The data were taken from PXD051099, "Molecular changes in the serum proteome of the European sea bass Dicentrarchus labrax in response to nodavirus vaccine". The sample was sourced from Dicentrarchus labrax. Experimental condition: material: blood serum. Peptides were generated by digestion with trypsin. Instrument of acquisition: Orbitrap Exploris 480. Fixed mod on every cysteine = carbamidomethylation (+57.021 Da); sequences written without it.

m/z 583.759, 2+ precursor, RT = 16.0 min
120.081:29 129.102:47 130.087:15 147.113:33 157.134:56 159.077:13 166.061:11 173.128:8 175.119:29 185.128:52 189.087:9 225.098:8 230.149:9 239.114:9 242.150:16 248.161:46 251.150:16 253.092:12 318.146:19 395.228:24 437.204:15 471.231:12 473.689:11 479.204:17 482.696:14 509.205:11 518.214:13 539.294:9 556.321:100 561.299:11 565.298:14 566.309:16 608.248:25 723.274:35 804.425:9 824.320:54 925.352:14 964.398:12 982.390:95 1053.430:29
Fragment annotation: 175.119 (y1 +R), 479.204 (y4 +CSG), 608.248 (y5 +E), 723.274 (y6 +D), 824.320 (y7 +T), 982.390 (y9 +GT), 1053.430 (y10 +A), 185.128 (b2 +LA), 242.150 (b3 +G), 482.696 (y9-H2O++), 518.214 (y10-H2O++), 157.134 (a2), 159.077 (int(GT))
Peptide call: LAGTTDECSGR
P(correct): 0.99
Modifications: only the fixed ones
Chemical formula: C44H75N15O20S
Calculated mass: 1165.5034 Da
Backbone bonds with an ion: 8 of 10
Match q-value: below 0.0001
Protein match: Soluble scavenger receptor cysteine-rich domain-containing protein SSC5D (LOC127367859, A0A8C4EB76)
Neutral mass: 1165.503 Da
Residues the ladder does not order: C8-G10